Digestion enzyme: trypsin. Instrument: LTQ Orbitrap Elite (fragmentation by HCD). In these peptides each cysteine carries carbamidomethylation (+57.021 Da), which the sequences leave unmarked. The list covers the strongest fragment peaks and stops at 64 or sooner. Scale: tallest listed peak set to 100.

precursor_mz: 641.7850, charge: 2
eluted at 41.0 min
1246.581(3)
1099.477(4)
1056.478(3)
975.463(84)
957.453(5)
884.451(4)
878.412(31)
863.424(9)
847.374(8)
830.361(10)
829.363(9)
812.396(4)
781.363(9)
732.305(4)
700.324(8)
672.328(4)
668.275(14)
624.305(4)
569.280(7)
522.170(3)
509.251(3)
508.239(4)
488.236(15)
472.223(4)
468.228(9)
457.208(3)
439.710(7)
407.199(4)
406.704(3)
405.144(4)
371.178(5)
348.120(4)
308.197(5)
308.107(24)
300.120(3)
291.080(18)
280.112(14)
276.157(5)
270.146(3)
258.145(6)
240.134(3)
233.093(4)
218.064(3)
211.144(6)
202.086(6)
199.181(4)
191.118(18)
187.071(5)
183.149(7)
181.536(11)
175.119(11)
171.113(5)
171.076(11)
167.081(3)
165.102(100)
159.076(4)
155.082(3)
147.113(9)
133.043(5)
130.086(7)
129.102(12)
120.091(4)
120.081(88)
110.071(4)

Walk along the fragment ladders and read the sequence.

Neutral mass 1281.555 Da (precursor m/z 641.7850, 2+).

y series, C-terminal residue first, counted from water plus a proton (19.018):
y1 147.113: +128.095 = K
y2 276.157: +129.044 = E
y3 407.199: +131.042 = M
y4 508.239: +101.040 = T
y5 668.275: +160.036 = C(+57.02)
y6 781.363: +113.088 = L/I
y7 878.412: +97.049 = P
y8 975.463: +97.051 = P
Final y -> MH+: 307.10 = possibly C(+57.02) + F (order not shown)

Result: [307.10 Da]PPLCTMEK, incomplete where a mass is shown. Leu and Ile weigh the same, so both are written L.

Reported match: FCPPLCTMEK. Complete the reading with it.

- FC(+57.02): calculated 307.099, observed 307.10
Whole peptide: calculated 1281.556 Da, measured 1281.555.

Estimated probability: 99%
Peak annotations: Imm-F at 120.081, y1-H2O at 129.102, y1-NH3 at 130.086, Imm-C(cam) at 133.043, y1 at 147.113, internal PL-CO at 183.149, internal PL at 211.144, y2-H2O at 258.145, y2 at 276.157, a2 at 280.112, b2 at 308.107, internal PPL at 308.197, internal PLC at 371.178, y3 at 407.199, y7 2+ at 439.710, internal CPPL at 468.228, internal PLCT at 472.223, y8 2+ at 488.236, y4 at 508.239, internal CTME at 522.170, internal PPLCT at 569.280, y5 at 668.275, internal PLCTME at 732.305, y6 at 781.363, y7 at 878.412, y8-H2O at 957.453, y8 at 975.463